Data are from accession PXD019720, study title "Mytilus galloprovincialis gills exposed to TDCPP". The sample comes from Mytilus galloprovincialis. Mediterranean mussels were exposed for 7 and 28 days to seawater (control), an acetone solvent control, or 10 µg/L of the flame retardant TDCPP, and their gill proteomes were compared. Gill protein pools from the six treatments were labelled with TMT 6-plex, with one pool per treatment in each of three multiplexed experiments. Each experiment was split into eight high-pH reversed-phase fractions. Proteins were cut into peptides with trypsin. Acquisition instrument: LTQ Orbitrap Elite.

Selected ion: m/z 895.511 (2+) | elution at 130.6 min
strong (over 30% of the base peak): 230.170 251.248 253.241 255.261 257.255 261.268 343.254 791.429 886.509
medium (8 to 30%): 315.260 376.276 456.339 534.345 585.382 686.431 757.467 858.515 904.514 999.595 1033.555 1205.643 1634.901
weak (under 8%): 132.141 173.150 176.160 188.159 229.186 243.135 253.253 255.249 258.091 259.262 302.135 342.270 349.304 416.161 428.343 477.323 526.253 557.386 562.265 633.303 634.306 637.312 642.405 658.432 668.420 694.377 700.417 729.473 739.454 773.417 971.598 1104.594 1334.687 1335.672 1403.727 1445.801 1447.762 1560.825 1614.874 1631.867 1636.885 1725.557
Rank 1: (tmt)-IIETAELPC(cam)GTK(tmt)
Conf.: high
Elemental formula: C73[13C]8H138N16[15N]2O24S
Theoretical neutral mass: 1789.0061 Da
Matched intensity: 57%
Bonds covered: 11 of 11
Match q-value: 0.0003
Source protein: Uncharacterized protein (MGAL_10B091240, A0A8B6BMA1)
Organism: Mytilus galloprovincialis
Order not fixed by the main ion series: none
Fragment matches:
y_1	376.28
y_2	477.32
y_3	534.35
y_4	694.38
y_5	791.43
y_6	904.51
y_7	1033.56
y_8	1104.59
y_9	1205.64
y_10	1334.69
y_11	1447.76
b_1	343.25
b_2	456.34
b_3	585.38
b_4	686.43
b_5	757.47
b_6	886.51
b_7	999.60
y_5-18	773.42
b_4-18	668.42
b_5-18	739.45
a_1	315.26
a_2	428.34
a_3	557.39
a_4	658.43
a_5	729.47
a_6	858.52
a_7	971.60
IE internal	243.14
PC(cam) internal	258.09
ETA internal	302.14
PC(cam)GT internal	416.16
whole tag	230.17